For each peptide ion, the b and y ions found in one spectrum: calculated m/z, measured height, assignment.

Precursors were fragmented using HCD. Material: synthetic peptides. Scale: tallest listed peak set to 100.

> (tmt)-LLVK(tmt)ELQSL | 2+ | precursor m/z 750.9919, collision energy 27
219.134 2 y2
343.254 27 b1
347.193 4 y3
456.338 18 b2
456.836 11 b4^2+
521.357 23 b5^2+
555.407 9 b3
577.899 38 b6^2+
641.929 100 b7^2+
685.445 47 b8^2+
912.665 2 b4
946.577 6 y6
1041.707 1 b5
1045.646 6 y7
1154.791 2 b6
1158.729 8 y8

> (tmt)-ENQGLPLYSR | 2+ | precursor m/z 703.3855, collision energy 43
175.119 100 y1
262.151 24 y2
359.213 52 b1
425.214 12 y3
473.256 27 b2
538.298 3 y4
601.314 24 b3
635.351 25 y5
658.336 82 b4
748.435 3 y6
771.420 46 b5
805.457 8 y7
868.473 4 b6
933.515 3 y8
981.557 5 b7
1047.558 9 y9
1231.652 4 b9

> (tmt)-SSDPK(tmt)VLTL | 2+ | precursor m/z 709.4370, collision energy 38
233.150 2 y2
317.202 8 b1
404.234 5 b2
487.290 22 b5^2+
519.261 100 b3
536.824 32 b6^2+
593.366 32 b7^2+
616.314 1 b4
643.890 13 b8^2+
802.560 2 y5
899.613 50 y6
1014.640 1 y7
1101.672 2 y8

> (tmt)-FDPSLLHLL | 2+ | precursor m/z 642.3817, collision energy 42
132.102 2 y1
245.186 4 y2
377.239 13 b1
382.245 11 y3
492.266 100 b2
589.318 4 b3
676.350 55 b4
789.434 95 b5
902.518 56 b6

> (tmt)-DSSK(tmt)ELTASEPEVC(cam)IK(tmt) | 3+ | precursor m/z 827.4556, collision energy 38
325.199 4 y3^2+
345.197 28 b1
376.276 100 y1
432.229 8 b2
438.763 12 b4^2+
487.781 15 y6^2+
489.360 40 y2
503.284 61 b5^2+
519.261 5 b3
559.827 40 b6^2+
610.350 53 b7^2+
645.869 44 b8^2+
649.390 64 y3
689.385 44 b9^2+
748.459 32 y4
753.906 52 b10^2+
802.433 8 b11^2+
802.924 4 y12^2+
866.954 20 b12^2+
876.519 4 b4
877.501 11 y5
916.488 5 b13^2+
974.554 54 y6
996.503 2 b14^2+
1005.562 8 b5
1068.585 4 y15^2+
1103.597 5 y7
1118.646 5 b6
1190.629 6 y8
1219.693 5 b7
1261.666 4 y9
1290.731 3 b8
1362.714 2 y10
1377.763 2 b9
1506.805 3 b10

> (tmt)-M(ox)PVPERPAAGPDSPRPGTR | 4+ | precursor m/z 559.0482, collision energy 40
175.119 15 y1
215.624 3 y4^2+
293.675 1 y5^2+
333.188 2 y3
342.201 6 y6^2+
377.206 17 b1
385.717 100 y7^2+
426.890 1 y13^3+
430.241 34 y4
474.258 1 b2
478.265 1 b6^2+
478.924 6 y14^3+
491.757 2 y9^2+
520.268 6 y10^2+
554.289 6 y16^3+
555.786 10 y11^2+
573.327 4 b3
587.311 1 y17^3+
591.305 8 y12^2+
619.662 31 y18^3+
626.339 4 b10^2+
639.831 34 y13^2+
683.395 1 y6
732.379 6 b12^2+
770.427 4 y7
799.422 1 b5
830.929 3 y16^2+
928.990 2 y18^2+

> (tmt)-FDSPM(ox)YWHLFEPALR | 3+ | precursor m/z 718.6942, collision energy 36
175.119 38 y1
288.203 3 y2
359.240 1 y3
377.239 6 b1
456.293 94 y4
491.777 25 y8^2+
492.266 47 b2
579.298 52 b3
584.817 3 y9^2+
585.336 21 y5
655.297 16 b8^2+
666.348 3 y10^2+
676.350 3 b4
711.839 5 b9^2+
732.404 100 y6
785.374 3 b10^2+
788.392 3 y12^2+
823.386 35 b5
845.488 84 y7
849.895 5 b11^2+
982.547 48 y8
986.449 24 b6
1168.626 8 y9
1172.528 7 b7
1331.690 2 y10

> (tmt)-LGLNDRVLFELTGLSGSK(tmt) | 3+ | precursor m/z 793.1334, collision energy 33
520.329 50 y3
607.361 100 y4
693.901 50 b10^2+
742.430 50 b5
750.443 50 b11^2+
777.467 100 y6
818.485 100 y13^2+
829.477 50 b13^2+
886.019 100 b14^2+

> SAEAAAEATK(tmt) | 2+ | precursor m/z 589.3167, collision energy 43
159.076 81 b2
288.119 66 b3
359.156 30 b4
376.276 75 y1
430.193 14 b5
477.323 83 y2
501.230 7 b6
548.361 100 y3
677.403 69 y4
748.440 74 y5
819.477 39 y6
890.514 13 y7